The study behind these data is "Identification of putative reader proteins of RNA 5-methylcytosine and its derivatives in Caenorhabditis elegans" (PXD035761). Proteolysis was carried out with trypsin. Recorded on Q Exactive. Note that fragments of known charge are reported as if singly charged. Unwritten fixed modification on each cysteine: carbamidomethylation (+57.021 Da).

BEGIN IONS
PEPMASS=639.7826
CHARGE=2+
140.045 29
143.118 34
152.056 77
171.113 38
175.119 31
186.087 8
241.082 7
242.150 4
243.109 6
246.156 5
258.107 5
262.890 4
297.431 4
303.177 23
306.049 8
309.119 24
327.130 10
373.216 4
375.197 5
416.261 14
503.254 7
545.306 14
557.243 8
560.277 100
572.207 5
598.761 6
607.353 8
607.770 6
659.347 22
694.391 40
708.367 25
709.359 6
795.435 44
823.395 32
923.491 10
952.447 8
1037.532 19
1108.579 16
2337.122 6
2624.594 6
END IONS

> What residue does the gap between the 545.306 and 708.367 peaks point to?
The gap amounts to 163.061; the matching residue is tyrosine (Y) at residue mass 163.063.

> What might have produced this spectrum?
(pyro)-QSQEDYEIQR
Reliability: 99%

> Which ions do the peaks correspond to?
175.119 (y1), 303.177 (y2), 309.119 (b3-H2O), 327.130 (b3), 416.261 (y3), 545.306 (y4), 708.367 (y5), 823.395 (y6)